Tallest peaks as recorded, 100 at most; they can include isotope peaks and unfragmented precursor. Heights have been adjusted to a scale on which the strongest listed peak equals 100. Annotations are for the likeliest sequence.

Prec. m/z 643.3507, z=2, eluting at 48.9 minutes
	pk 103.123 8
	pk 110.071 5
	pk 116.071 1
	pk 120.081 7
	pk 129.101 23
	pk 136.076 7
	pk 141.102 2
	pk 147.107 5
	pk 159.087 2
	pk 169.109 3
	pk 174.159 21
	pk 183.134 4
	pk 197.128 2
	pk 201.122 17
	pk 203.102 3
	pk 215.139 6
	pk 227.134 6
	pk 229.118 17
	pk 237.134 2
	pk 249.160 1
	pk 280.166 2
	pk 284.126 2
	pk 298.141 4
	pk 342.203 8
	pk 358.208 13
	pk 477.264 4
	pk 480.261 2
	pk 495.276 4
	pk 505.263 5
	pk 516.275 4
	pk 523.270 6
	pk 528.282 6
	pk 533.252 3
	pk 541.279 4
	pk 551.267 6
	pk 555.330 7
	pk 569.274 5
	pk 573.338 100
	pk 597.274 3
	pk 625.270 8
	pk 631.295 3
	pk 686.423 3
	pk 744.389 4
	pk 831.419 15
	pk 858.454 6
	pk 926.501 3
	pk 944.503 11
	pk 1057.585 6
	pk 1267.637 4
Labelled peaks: 358.208 [y3]; 516.275 [y5]; 744.389 [y7]; 831.419 [y8]; 944.503 [y9]; 1057.585 [y10]; 229.118 [b2]; 342.203 [b3]; 129.101 [y1-H2O]; 926.501 [y9-H2O]; 201.122 [a2]
Rank 1: DLLLSLDGTPNK (prob. 99%)
Modified residues: none | Chemical formula: C56H96N14O20 | Bonds covered: 6 of 11 | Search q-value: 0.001 | Specificity: one end was not made by the enzyme

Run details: Digested with trypsin.